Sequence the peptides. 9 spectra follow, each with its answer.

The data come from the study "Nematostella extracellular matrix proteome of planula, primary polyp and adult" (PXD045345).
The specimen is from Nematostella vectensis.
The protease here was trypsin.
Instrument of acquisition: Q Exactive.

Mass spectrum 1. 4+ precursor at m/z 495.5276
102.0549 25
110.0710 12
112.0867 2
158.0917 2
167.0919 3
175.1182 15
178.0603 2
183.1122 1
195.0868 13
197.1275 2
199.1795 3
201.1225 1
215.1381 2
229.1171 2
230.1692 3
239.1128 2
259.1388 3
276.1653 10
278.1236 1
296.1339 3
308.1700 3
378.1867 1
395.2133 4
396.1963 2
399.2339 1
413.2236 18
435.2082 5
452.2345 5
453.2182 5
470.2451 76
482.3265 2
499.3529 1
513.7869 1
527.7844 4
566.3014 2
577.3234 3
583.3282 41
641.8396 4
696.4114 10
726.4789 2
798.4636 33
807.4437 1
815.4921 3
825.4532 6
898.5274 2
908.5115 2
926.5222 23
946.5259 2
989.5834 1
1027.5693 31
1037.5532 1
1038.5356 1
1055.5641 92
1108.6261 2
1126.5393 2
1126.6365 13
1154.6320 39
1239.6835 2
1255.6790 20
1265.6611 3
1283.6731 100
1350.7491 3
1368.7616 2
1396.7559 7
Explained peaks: 175.1182: y1 +R | 276.1653: y2 +T | 413.2236: y3 +H | 470.2451: y4 +G | 583.3282: y5 +I | 696.4114: y6 +I | 825.4532: y7 +E | 499.3529: b2 +[+229.1629]-LR | 798.4636: b5 +PSD | 926.5222: b6 +Q | 1055.5641: b7 +E | 1154.6320: b8 +V | 1283.6731: b9 +E | 1396.7559: b10 +I | 158.0917: y1-NH3 | 259.1388: y2-NH3 | 395.2133: y3-H2O | 396.1963: y3-NH3 | 452.2345: y4-H2O | 453.2182: y4-NH3 | 566.3014: y5-NH3 | 807.4437: y7-H2O | 482.3265: b2-NH3 | 908.5115: b6-H2O | 1037.5532: b7-H2O | 1038.5356: b7-NH3 | 1265.6611: b9-H2O | 898.5274: a6 | 1027.5693: a7 | 1126.6365: a8 | 1255.6790: a9 | 1368.7616: a10 | 167.0919: internal-GH-CO | 195.0868: internal-GH | 201.1225: internal-EV-CO | 229.1171: internal-EV | 239.1128: internal-HT | 278.1236: internal-GHT-H2O | 296.1339: internal-GHT | 308.1700: internal-IGH | 102.0549: imm(E) | 110.0710: imm(H) | 112.0867: imm(R-NH3) | 230.1692: intact tag
Possible sequences:
1) [+229.1629]-LRPSDQEVEIIGHTR: 99%
Modifications: a TMT 6/10/11-plex tag on the N-terminus
Elemental formula: C82[13C]4H144N25[15N]O27
Intensity explained: 93%
Protein match: Sarcosine dehydrogenase, mitochondrial (NEMVEDRAFT_v1g174872, A7SVT6)
Location: 111-125

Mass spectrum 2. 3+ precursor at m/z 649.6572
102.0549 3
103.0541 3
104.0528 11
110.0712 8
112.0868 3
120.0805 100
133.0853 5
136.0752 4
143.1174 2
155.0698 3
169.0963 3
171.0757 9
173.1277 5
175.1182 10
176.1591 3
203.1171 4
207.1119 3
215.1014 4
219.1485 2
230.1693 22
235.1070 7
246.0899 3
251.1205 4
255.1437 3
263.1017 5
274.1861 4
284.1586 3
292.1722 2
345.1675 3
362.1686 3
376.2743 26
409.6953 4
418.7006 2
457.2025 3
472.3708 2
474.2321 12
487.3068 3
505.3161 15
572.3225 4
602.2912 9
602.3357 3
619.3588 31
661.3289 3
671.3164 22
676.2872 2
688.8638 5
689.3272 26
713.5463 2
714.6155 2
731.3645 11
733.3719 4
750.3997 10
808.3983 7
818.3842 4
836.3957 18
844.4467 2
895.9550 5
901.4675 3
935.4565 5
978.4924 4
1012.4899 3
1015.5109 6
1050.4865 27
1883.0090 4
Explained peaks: 376.2743: y1 +K[+229.1629] | 505.3161: y2 +E | 619.3588: y3 +N | 750.3997: y4 +M | 1012.4899: y6 +DF | 474.2321: b2 +[+229.1629]-DE | 602.2912: b3 +Q | 689.3272: b4 +S | 836.3957: b5 +F | 935.4565: b6 +V | 1050.4865: b7 +D | 487.3068: y2-H2O | 602.3357: y3-NH3 | 733.3719: y4-NH3 | 671.3164: b4-H2O | 818.3842: b5-H2O | 661.3289: a4 | 808.3983: a5 | 207.1119: internal-SF-CO | 215.1014: internal-VD | 235.1070: internal-SF | 246.0899: internal-MN | 263.1017: internal-DF | 362.1686: internal-FVD | 102.0549: imm(E) | 104.0528: imm(M) | 120.0805: imm(F) | 230.1693: intact tag
Possible sequences:
1) [+229.1629]-DEQSFVDFMNEK[+229.1629]: 99%
Modifications: a TMT 6/10/11-plex tag on the N-terminus and a TMT 6/10/11-plex tag on K12
Elemental formula: C80[13C]8H133N17[15N]2O28S
Intensity explained: 73%
Protein match: protein disulfide-isomerase (NEMVEDRAFT_v1g239368, A7RMG9)
Location: 236-247

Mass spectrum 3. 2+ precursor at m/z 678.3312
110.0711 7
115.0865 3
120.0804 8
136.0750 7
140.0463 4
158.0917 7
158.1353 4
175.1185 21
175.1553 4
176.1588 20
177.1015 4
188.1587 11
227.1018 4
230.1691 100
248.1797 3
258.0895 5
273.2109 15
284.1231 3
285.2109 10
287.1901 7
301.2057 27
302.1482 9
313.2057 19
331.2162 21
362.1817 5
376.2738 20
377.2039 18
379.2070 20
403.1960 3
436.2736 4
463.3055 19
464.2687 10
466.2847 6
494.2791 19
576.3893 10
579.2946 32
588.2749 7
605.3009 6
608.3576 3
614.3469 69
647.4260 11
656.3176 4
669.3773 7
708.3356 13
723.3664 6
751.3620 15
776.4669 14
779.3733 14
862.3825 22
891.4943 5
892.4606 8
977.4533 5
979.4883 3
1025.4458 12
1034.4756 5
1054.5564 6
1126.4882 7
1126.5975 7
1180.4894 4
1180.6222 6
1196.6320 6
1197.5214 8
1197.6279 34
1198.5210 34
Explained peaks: 175.1185: y1 +R | 379.2070: y3 +GF | 605.3009: y5 +PE | 862.3825: y7 +PC[+57.0215] | 1025.4458: y8 +Y | 331.2162: b1 +[+229.1629]-T | 494.2791: b2 +Y | 751.3620: b4 +PC[+57.0215] | 977.4533: b6 +PE | 1034.4756: b7 +G | 158.0917: y1-NH3 | 362.1817: y3-NH3 | 588.2749: y5-NH3 | 466.2847: a2 | 723.3664: a4 | 284.1231: internal-PEG | 120.0804: imm(F) | 136.0750: imm(Y) | 230.1691: intact tag
Possible sequences:
1) [+229.1629]-TYPC[+57.0215]PEGFR: 99%
Modifications: a TMT 6/10/11-plex tag on the N-terminus and carbamidomethylation on C4
Elemental formula: C58[13C]4H91N14[15N]O17S
Intensity explained: 35%

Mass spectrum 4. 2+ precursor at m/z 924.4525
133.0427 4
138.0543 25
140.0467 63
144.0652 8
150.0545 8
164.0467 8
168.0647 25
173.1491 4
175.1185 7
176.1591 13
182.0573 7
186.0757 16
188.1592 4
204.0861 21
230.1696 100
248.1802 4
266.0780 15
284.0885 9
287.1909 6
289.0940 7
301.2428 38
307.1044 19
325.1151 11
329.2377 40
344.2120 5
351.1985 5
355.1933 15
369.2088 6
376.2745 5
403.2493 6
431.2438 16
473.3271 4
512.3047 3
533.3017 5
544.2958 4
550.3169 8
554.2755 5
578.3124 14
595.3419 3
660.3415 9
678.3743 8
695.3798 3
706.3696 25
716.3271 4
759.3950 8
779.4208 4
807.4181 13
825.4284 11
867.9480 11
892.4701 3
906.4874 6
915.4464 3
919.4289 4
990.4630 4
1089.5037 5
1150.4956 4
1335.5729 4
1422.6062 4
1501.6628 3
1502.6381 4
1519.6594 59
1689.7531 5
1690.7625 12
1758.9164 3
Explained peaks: 175.1185: y1 +R | 533.3017: y5 | 759.3950: y7 +PE | 919.4289: y8 +C[+57.0215] | 990.4630: y9 +A | 1150.4956: y10 +C[+57.0215] | 1335.5729: y12 +GQ | 1422.6062: y13 +S | 1519.6594: y14 +P | 329.2377: b1 +[+229.1629]-V | 1089.5037: b8 | 1502.6381: y14-NH3 | 301.2428: a1 | 915.4464: parent-H2O^2 | 133.0427: imm(C(cam)) | 230.1696: intact tag
Possible sequences:
1) [+229.1629]-VPSGQC[+57.0215]AC[+57.0215]PELTSGR: 99%
Modifications: a TMT 6/10/11-plex tag on the N-terminus, carbamidomethylation on C6 and carbamidomethylation on C8
Elemental formula: C72[13C]4H127N22[15N]O26S2
Intensity explained: 37%
Protein match: NTR domain-containing protein (NEMVEDRAFT_v1g218920, A7SX91)
Location: 434-448

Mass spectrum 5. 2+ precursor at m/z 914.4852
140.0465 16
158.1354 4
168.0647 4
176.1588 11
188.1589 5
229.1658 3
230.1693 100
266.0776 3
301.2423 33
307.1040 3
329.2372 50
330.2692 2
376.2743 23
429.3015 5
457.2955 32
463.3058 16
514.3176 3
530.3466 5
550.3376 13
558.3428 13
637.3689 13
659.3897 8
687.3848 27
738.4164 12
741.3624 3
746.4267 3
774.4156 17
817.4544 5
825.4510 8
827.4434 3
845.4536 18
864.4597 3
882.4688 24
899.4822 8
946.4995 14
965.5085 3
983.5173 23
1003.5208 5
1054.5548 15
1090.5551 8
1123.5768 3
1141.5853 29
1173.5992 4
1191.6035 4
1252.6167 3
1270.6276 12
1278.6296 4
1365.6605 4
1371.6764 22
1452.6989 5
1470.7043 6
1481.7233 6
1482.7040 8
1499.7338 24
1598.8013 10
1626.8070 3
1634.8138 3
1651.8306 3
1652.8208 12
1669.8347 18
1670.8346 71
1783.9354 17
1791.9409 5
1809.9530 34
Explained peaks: 376.2743: y1 +K[+229.1629] | 463.3058: y2 +S | 550.3376: y3 +S | 637.3689: y4 +S | 738.4164: y5 +T | 825.4510: y6 +S | 882.4688: y7 +G | 983.5173: y8 +T | 1054.5548: y9 +A | 1141.5853: y10 +S | 1270.6276: y11 +E | 1371.6764: y12 +T | 1499.7338: y13 +Q | 329.2372: b1 +[+229.1629]-V | 457.2955: b2 +Q | 558.3428: b3 +T | 687.3848: b4 +E | 774.4156: b5 +S | 845.4536: b6 +A | 946.4995: b7 +T | 1003.5208: b8 +G | 1090.5551: b9 +S | 1191.6035: b10 +T | 1278.6296: b11 +S | 1365.6605: b12 +S | 1452.6989: b13 +S | 864.4597: y7-H2O | 965.5085: y8-H2O | 1123.5768: y10-H2O | 1252.6167: y11-H2O | 1481.7233: y13-H2O | 1482.7040: y13-NH3 | 741.3624: y13-H2O^2 | 827.4434: b6-H2O | 1173.5992: b10-H2O | 301.2423: a1 | 429.3015: a2 | 530.3466: a3 | 659.3897: a4 | 746.4267: a5 | 817.4544: a6 | 230.1693: intact tag
Possible sequences:
1) [+229.1629]-VQTESATGSTSSSK[+229.1629]: 99%
Modifications: a TMT 6/10/11-plex tag on the N-terminus and a TMT 6/10/11-plex tag on K14
Elemental formula: C69[13C]8H132N18[15N]2O30
Intensity explained: 72%
Protein match: Protein pelota homolog (NEMVEDRAFT_v1g169895, A7SF30)
Location: 47-60

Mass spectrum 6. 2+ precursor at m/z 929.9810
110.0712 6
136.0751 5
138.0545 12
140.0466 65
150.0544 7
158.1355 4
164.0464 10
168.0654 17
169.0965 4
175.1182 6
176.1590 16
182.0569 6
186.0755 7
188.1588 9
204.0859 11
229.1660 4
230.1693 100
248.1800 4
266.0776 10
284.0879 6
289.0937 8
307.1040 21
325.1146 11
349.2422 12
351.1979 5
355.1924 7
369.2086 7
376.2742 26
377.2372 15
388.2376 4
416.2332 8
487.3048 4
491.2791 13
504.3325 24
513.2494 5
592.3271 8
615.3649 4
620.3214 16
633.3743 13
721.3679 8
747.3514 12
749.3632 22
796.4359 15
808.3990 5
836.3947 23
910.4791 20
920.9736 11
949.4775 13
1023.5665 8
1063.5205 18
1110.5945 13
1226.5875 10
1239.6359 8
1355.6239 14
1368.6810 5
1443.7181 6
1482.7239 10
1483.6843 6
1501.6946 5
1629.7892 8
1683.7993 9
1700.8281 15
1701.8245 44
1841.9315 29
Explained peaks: 376.2742: y1 +K[+229.1629] | 504.3325: y2 +Q | 633.3743: y3 +E | 796.4359: y4 +Y | 910.4791: y5 +N | 1023.5665: y6 +I | 1110.5945: y7 +S | 1239.6359: y8 +E | 1368.6810: y9 +E | 1482.7239: y10 +N | 377.2372: b1 +[+229.1629]-F | 491.2791: b2 +N | 620.3214: b3 +E | 749.3632: b4 +E | 836.3947: b5 +S | 949.4775: b6 +I | 1063.5205: b7 +N | 1226.5875: b8 +Y | 1355.6239: b9 +E | 1483.6843: b10 +Q | 487.3048: y2-NH3 | 615.3649: y3-H2O | 349.2422: a1 | 592.3271: a3 | 721.3679: a4 | 808.3990: a5 | 920.9736: parent-H2O^2 | 136.0751: imm(Y) | 230.1693: intact tag
Possible sequences:
1) [+229.1629]-FNEESINYEQK[+229.1629]: 99%
Modifications: a TMT 6/10/11-plex tag on the N-terminus and a TMT 6/10/11-plex tag on K11
Elemental formula: C77[13C]8H129N17[15N]2O27
Intensity explained: 52%
Protein match: Large ribosomal subunit protein uL3m (NEMVEDRAFT_v1g128033, A7SQV4)
Location: 251-261

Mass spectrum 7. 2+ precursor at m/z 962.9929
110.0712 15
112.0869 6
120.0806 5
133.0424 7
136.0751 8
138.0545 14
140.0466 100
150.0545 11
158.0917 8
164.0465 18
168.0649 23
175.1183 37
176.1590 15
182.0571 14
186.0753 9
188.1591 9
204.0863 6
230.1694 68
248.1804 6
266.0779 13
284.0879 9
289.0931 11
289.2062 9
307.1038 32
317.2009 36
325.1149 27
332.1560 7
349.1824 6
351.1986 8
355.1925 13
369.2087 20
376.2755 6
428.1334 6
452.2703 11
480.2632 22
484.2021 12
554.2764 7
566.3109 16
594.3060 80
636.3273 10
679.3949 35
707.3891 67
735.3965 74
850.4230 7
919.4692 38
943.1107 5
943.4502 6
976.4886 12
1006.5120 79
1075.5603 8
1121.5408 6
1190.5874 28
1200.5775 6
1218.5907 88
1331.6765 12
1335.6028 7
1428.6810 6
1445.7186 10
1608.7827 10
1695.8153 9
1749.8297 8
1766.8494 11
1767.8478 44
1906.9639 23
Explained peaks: 175.1183: y1 +R | 349.1824: y3 +SS | 636.3273: y6 +STV | 735.3965: y7 +V | 850.4230: y8 +D | 1006.5120: y10 +GV | 1121.5408: y11 +D | 1218.5907: y12 +P | 1331.6765: y13 +L | 1445.7186: y14 +N | 1608.7827: y15 +Y | 317.2009: b1 +[+229.1629]-S | 480.2632: b2 +Y | 594.3060: b3 +N | 707.3891: b4 +L | 919.4692: b6 +PD | 976.4886: b7 +G | 1075.5603: b8 +V | 1190.5874: b9 +D | 158.0917: y1-NH3 | 332.1560: y3-NH3 | 1200.5775: y12-H2O | 1428.6810: y14-NH3 | 289.2062: a1 | 452.2703: a2 | 566.3109: a3 | 679.3949: a4 | 484.2021: internal-PDGVD | 112.0869: imm(R-NH3) | 136.0751: imm(Y) | 230.1694: intact tag
Possible sequences:
1) [+229.1629]-SYNLPDGVDVSTVSSR: 99%
Modifications: a TMT 6/10/11-plex tag on the N-terminus
Elemental formula: C79[13C]4H134N21[15N]O30
Intensity explained: 61%
Protein match: SHSP domain-containing protein (NEMVEDRAFT_v1g129111, A7SRS3)
Location: 52-67

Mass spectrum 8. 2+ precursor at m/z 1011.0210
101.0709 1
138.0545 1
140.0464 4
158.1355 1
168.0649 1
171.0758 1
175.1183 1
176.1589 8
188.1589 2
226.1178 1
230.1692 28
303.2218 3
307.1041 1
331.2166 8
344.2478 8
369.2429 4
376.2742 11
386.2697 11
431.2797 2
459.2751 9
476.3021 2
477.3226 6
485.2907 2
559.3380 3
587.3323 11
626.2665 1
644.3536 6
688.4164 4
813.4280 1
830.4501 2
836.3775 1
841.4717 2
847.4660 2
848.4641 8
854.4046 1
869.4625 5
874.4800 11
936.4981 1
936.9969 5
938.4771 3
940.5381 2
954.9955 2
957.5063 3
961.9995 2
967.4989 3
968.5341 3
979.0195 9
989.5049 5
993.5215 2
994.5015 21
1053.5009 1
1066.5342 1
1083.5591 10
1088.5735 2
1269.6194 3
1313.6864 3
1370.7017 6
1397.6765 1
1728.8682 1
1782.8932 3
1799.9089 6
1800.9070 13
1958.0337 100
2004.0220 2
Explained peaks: 376.2742: y1 +K[+229.1629] | 477.3226: y2 +T | 938.4771: y6 | 1053.5009: y7 +D | 331.2166: b1 +[+229.1629]-T | 459.2751: b2 +Q | 587.3323: b3 +Q | 644.3536: b4 +G | 869.4625: b6 +PQ | 968.5341: b7 +V | 1083.5591: b8 +D | 1269.6194: b10 +GE | 1397.6765: b11 +Q | 688.4164: y4-CH4SO | 874.4800: y6-CH4SO | 989.5049: y7-CH4SO | 1088.5735: y8-CH4SO | 1313.6864: y10-CH4SO | 1370.7017: y11-CH4SO | 1066.5342: b8-NH3 | 303.2218: a1 | 431.2797: a2 | 559.3380: a3 | 841.4717: a6 | 940.5381: a7 | 979.0195: parent-CH4SO^2 | 101.0709: imm(Q) | 230.1692: intact tag
Possible sequences:
1) [+229.1629]-TQQGPQVDGEQM[+15.9949]TK[+229.1629]: 99%
Modifications: a TMT 6/10/11-plex tag on the N-terminus, oxidation on M12 and a TMT 6/10/11-plex tag on K14
Elemental formula: C78[13C]8H143N21[15N]2O30S
Intensity explained: 40%
Protein match: Aldehyde dehydrogenase domain-containing protein (NEMVEDRAFT_v1g179476, A7RLS5)
Location: 362-375

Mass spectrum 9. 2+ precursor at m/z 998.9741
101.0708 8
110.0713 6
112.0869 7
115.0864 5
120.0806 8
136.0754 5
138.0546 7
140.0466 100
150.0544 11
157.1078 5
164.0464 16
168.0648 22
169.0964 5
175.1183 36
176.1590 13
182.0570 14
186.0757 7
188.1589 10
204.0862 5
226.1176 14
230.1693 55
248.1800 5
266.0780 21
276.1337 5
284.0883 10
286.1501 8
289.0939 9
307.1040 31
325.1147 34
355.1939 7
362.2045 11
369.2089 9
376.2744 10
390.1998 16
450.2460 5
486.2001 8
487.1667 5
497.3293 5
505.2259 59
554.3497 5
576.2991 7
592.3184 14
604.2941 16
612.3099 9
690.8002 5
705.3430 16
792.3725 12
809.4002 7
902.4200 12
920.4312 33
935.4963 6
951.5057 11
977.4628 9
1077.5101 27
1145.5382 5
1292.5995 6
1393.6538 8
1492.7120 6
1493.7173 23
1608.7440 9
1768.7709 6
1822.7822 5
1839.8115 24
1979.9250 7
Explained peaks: 175.1183: y1 +R | 450.2460: y3 +FQ | 592.3184: y5 +AA | 1077.5101: y9 | 1292.5995: y11 +SQ | 1393.6538: y12 +T | 1492.7120: y13 +V | 390.1998: b1 +[+229.1629]-C[+57.0215] | 505.2259: b2 +D | 604.2941: b3 +V | 705.3430: b4 +T | 792.3725: b5 +S | 920.4312: b6 +Q | 1145.5382: b8 +PQ | 157.1078: y1-H2O | 286.1501: y2-NH3 | 902.4200: b6-H2O | 362.2045: a1 | 576.2991: a3 | 486.2001: internal-PQME | 101.0708: imm(Q) | 112.0869: imm(R-NH3) | 120.0806: imm(F) | 230.1693: intact tag
Possible sequences:
1) [+229.1629]-C[+57.0215]DVTSQPQMEAAFQR: 99%
Modifications: a TMT 6/10/11-plex tag on the N-terminus and carbamidomethylation on C1
Elemental formula: C80[13C]4H134N23[15N]O28S2
Intensity explained: 43%
Protein match: 15-hydroxyprostaglandin dehydrogenase [NAD(+)] (NEMVEDRAFT_v1g230205, A7SGX6)
Location: 63-77